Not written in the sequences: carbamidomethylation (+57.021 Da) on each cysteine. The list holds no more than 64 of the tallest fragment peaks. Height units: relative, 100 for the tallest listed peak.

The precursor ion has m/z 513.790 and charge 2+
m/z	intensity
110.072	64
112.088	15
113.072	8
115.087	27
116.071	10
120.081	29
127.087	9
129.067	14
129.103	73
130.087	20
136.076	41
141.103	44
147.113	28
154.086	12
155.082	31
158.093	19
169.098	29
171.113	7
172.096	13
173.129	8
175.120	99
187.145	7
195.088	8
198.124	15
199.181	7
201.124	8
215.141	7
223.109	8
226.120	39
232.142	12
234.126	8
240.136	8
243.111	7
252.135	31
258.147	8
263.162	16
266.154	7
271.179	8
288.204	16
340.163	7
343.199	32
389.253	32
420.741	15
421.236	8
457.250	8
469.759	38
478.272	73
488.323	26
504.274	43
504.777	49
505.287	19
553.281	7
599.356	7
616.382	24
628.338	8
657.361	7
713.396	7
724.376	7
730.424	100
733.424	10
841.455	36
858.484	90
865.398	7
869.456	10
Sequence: APQNQVTLR (confident)
Elemental formula: C43H75N15O14
Monoisotopic mass: 1025.5618 Da
Backbone bonds with an ion: 8 of 8
Protein: Laminin subunit alpha-3 (LAMA3, Q16787)
Position in protein: 1110-1118
Measured neutral mass: 1025.565 Da
Fragment matches:
m/z 112.09: R-NH3 immonium
m/z 141.10: a2
m/z 158.09: y1-NH3
m/z 169.10: b2
m/z 173.13: int. VT-CO
m/z 175.12: y1
m/z 187.15: int. TL-CO
m/z 198.12: int. PQ-CO
m/z 201.12: int. VT
m/z 215.14: int. TL
m/z 226.12: int. PQ
m/z 243.11: int. QN
m/z 271.18: y2-NH3
m/z 288.20: y2
m/z 340.16: int. PQN
m/z 389.25: y3
m/z 420.74: y7-H2O++
m/z 421.24: y7-NH3++
m/z 469.76: y8-NH3++
m/z 478.27: y8++
m/z 488.32: y4
m/z 599.36: y5-NH3
m/z 616.38: y5
m/z 713.40: y6-NH3
m/z 730.42: y6
m/z 841.46: y7-NH3
m/z 858.48: y7

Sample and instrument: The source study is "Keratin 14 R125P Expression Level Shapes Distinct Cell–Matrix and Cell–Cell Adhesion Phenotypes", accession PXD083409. Organism: Homo sapiens. Sample details: material: integrin adhesion complexes from keratinocytes; time: 72 h culture; extract: DTBP-crosslinked integrin adhesion complex isolation, in-gel trypsin digestion. Cleavage enzyme: trypsin. Spectrometer: Q Exactive HF.